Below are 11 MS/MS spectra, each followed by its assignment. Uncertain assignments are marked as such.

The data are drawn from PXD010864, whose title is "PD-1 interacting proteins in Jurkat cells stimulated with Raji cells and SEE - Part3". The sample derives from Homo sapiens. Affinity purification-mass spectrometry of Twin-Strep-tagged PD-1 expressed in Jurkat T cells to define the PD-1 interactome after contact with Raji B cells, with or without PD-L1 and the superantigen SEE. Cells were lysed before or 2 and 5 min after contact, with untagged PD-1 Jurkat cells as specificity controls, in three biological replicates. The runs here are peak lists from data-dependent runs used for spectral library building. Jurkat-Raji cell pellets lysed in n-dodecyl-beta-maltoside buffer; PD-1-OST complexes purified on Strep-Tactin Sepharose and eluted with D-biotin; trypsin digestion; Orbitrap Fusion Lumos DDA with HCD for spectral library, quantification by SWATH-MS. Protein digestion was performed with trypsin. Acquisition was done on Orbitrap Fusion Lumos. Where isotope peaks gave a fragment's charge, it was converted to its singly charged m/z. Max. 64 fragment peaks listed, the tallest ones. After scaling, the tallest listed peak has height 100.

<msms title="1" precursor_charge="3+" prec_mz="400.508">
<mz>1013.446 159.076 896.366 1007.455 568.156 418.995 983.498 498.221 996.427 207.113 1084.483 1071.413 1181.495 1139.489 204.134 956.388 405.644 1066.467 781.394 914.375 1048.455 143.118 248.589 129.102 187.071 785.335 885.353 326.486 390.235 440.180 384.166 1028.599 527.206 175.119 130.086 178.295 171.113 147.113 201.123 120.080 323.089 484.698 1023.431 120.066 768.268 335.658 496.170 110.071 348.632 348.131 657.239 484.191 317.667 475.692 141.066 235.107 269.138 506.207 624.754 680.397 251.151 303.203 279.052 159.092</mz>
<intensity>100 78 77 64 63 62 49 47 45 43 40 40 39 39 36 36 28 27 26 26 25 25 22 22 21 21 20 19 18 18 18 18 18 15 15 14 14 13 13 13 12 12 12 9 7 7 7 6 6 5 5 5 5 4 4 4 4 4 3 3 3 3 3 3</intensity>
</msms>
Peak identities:
147.113,y1
204.134,y2
303.203,y3
390.235,y4
335.658,y6++
785.335,y7
914.375,y8
1013.446,y9
1084.483,y10
187.071,b2
129.102,y1-H2O
130.086,y1-NH3
384.166,y7-H2O++
896.366,y8-H2O
996.427,y9-NH3
498.221,y9-H2O++
1066.467,y10-H2O
159.076,a2
143.118,internal AV-CO
171.113,internal AV
Matches:
#1 DAVEDLESVGK plus a calcium ion in place of two protons (+37.947 Da), site not determined - 0.90
Precursor neutral mass: 1198.502 Da

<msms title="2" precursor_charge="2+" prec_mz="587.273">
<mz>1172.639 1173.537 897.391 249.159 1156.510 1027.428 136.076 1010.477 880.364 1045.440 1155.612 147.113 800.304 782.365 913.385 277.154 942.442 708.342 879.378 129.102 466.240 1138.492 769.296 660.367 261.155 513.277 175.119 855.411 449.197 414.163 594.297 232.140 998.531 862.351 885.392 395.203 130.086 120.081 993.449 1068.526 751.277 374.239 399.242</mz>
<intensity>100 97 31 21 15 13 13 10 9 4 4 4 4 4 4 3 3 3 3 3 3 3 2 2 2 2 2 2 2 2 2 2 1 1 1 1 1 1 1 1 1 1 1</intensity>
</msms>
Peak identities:
147.113,y1
261.155,y2
374.239,y3
782.365,y6
897.391,y7
449.197,y7++
1010.477,y8
277.154,b2
800.304,b6
913.385,b7
1027.428,b8
129.102,y1-H2O
130.086,y1-NH3
879.378,y7-H2O
880.364,y7-NH3
993.449,y8-NH3
249.159,a2
885.392,a7
1173.537,p
136.076,imm. Y
Matches:
#1 YIDQEELNK with a sodium ion in place of a proton (+21.982 Da) (unlocalised) - 0.90
Precursor neutral mass: 1172.531 Da

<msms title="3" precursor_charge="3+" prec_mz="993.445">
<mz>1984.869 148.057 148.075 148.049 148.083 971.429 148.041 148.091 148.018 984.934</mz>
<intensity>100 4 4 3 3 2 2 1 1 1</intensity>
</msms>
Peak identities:
1984.869,b17
Matches:
#1 NGDEC(cam)AYHHPISPC(cam)KAFPNC(cam)KFAEK selected as M+1 - 0.30
Precursor neutral mass: 2977.313 Da (M+1 peak)

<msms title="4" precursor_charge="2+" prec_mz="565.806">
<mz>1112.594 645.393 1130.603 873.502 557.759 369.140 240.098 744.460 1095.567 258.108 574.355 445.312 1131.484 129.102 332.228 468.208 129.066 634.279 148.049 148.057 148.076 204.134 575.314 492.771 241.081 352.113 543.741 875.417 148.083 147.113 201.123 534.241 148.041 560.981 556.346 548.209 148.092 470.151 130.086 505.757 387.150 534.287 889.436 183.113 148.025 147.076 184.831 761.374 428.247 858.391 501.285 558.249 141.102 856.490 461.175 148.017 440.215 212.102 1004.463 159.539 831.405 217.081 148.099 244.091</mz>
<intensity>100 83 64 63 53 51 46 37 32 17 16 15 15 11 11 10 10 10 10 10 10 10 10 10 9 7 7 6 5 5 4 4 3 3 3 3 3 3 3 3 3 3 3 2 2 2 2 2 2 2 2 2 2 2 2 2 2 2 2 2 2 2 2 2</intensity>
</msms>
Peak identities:
147.113,y1
332.228,y2
445.312,y3
574.355,y4
645.393,y5
744.460,y6
873.502,y7
501.285,y8++
258.108,b2
387.150,b3
129.102,y1-H2O
130.086,y1-NH3
556.346,y4-H2O
428.247,y7-H2O++
492.771,y8-NH3++
240.098,b2-H2O
241.081,b2-NH3
369.140,b3-H2O
468.208,b4-H2O
1130.603,p
Matches:
#1 EQEVAELK(cam)K - 0.75
Precursor neutral mass: 1129.597 Da

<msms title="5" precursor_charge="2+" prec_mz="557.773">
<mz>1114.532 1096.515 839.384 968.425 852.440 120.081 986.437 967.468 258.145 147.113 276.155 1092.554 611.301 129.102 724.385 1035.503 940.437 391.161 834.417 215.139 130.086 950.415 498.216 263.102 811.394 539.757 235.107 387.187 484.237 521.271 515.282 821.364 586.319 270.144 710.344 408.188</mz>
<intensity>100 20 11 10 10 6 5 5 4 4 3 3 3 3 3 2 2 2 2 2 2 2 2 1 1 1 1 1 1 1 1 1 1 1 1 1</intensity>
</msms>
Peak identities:
147.113,y1
276.155,y2
498.216,y4
611.301,y5
724.385,y6
852.440,y7
967.468,y8
484.237,y8++
263.102,b2
391.161,b3
839.384,b7
968.425,b8
129.102,y1-H2O
130.086,y1-NH3
258.145,y2-H2O
950.415,b8-H2O
235.107,a2
811.394,a7
940.437,a8
1114.532,p
120.081,imm. F
Matches:
#1 FDQLLAEEK and a sodium ion in place of a proton (+21.982 Da), position not fixed by the fragments - 0.90
Precursor neutral mass: 1113.531 Da

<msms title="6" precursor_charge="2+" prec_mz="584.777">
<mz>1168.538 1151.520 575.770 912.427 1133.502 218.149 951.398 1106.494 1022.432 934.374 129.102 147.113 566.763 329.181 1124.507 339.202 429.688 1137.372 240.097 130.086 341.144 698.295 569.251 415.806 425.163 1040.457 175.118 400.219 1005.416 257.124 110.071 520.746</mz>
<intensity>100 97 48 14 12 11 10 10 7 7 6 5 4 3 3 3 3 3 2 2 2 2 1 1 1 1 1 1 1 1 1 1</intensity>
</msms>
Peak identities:
147.113,y1
218.149,y2
569.251,y5
698.295,y6
912.427,y8
520.746,y9++
257.124,b2
951.398,b8
1022.432,b9
129.102,y1-H2O
130.086,y1-NH3
329.181,y3-H2O
240.097,b2-NH3
341.144,b3-NH3
934.374,b8-NH3
1005.416,b9-NH3
575.770,p-H2O++
1168.538,p
Matches:
#1 QQTLEAEEAK and a sodium ion in place of a proton (+21.982 Da), position not fixed by the fragments - 0.90
Precursor neutral mass: 1167.539 Da

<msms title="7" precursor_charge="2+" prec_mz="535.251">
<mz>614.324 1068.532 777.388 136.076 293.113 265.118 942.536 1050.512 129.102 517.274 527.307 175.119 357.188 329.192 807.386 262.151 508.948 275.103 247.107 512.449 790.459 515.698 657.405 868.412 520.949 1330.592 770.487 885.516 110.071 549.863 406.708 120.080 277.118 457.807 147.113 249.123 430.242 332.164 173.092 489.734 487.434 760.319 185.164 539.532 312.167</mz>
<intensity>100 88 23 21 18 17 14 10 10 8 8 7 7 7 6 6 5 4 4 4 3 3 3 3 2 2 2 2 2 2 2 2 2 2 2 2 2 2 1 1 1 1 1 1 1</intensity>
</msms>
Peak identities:
175.119,y1
329.192,y3
430.242,y4
517.274,y5
614.324,y6
777.388,y7
293.113,b2
312.167,y3-NH3
275.103,b2-H2O
265.118,a2
136.076,imm. Y
Matches:
#1 EYYPSTPGR - 0.99
Formula: C48H68N12O16 | Intensity explained: 50% | Precursor neutral mass: 1068.487 Da

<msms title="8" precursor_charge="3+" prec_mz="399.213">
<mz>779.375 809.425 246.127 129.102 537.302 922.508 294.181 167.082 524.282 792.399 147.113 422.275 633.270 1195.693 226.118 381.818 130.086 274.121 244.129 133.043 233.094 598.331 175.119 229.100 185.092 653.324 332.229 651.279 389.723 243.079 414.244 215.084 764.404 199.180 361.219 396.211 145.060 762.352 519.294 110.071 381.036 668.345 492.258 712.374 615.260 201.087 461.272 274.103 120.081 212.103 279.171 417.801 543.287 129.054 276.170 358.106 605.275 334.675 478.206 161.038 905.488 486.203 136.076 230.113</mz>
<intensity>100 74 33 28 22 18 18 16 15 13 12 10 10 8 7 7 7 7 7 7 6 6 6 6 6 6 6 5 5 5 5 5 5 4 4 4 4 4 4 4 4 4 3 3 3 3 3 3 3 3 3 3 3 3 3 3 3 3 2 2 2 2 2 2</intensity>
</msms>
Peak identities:
147.113,y1
332.229,y2
461.272,y3
598.331,y4
712.374,y5
809.425,y6
922.508,y7
274.121,b2
129.102,y1-H2O
130.086,y1-NH3
792.399,y6-NH3
396.211,y6-H2O++
905.488,y7-NH3
133.043,a1
246.127,a2
478.206,internal PNHE
110.071,imm. H
Matches:
#1 C(cam)IIPNHEK(cam)K - 0.75
Precursor neutral mass: 1194.617 Da

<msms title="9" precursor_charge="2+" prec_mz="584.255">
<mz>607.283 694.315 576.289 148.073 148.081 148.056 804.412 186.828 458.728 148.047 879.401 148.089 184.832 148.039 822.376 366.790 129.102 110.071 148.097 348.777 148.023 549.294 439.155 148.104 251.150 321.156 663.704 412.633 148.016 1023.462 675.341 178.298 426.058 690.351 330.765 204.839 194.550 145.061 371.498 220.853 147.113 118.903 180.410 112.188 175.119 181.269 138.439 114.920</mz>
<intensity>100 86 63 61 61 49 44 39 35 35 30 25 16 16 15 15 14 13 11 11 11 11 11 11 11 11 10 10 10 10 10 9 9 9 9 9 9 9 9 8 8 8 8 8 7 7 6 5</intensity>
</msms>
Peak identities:
175.119,y1
607.283,y5
694.315,y6
822.376,y7
879.401,y8
1023.462,y10
145.061,b2
Matches:
#1 GSGSGQSPS(fo)YGR - 0.85
Formula: C46H70N16O20 | Intensity explained: 26% | Precursor neutral mass: 1166.495 Da

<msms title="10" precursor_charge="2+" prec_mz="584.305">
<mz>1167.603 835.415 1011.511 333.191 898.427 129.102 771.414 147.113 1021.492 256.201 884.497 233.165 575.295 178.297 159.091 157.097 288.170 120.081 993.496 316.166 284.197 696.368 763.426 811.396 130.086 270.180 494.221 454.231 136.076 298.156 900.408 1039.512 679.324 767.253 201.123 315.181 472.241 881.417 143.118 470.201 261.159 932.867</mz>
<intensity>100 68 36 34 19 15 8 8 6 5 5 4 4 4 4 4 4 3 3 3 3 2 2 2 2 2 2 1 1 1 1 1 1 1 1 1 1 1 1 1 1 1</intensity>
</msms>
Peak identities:
147.113,y1
333.191,y2
470.201,y3
696.368,y5
811.396,y6
898.427,y7
1011.511,y8
157.097,b2
270.180,b3
472.241,b5
835.415,b8
1021.492,b9
130.086,y1-NH3
315.181,y2-H2O
316.166,y2-NH3
993.496,y8-H2O
454.231,b5-H2O
129.102,a2
575.295,p-H2O++
1167.603,p
201.123,internal IS
159.091,imm. W
Matches:
#1 GVISDILDWK plus a sodium ion in place of a proton (+21.982 Da), site not determined - 0.90
Precursor neutral mass: 1166.595 Da

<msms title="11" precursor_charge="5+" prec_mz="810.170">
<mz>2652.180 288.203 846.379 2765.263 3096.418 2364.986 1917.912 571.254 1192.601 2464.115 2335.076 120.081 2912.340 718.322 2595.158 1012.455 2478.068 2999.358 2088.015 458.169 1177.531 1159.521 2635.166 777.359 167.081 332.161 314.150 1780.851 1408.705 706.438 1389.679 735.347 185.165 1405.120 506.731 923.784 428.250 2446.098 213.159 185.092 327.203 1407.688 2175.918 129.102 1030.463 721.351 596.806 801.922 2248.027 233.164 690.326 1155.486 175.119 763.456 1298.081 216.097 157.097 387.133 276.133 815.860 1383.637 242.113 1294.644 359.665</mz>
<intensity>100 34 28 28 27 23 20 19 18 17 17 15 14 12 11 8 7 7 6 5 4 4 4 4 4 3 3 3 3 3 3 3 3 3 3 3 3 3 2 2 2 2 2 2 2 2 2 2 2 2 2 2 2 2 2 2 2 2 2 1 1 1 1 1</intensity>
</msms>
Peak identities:
175.119,y1
288.203,y2
777.359,y6
1159.521,y29+++
387.133,b3
458.169,b4
571.254,b5
718.322,b6
846.379,b7
1030.463,b9
1177.531,b10
2335.076,y19-H2O
2999.358,y25-H2O
1012.455,b9-H2O
690.326,a6
314.150,internal PSF-H2O
332.161,internal PSF
120.081,imm. F
Matches:
#1 C(cam)PEALFQPSFLGMESC(cam)GIHETTFNSIMK(cam)C(cam)DVDIR - 0.20
#2 C(cam)PEALFQPSFLGMESC(cam)GIHETTFNSIM(cam)KC(cam)DVDIR - 0.10
Precursor neutral mass: 4045.814 Da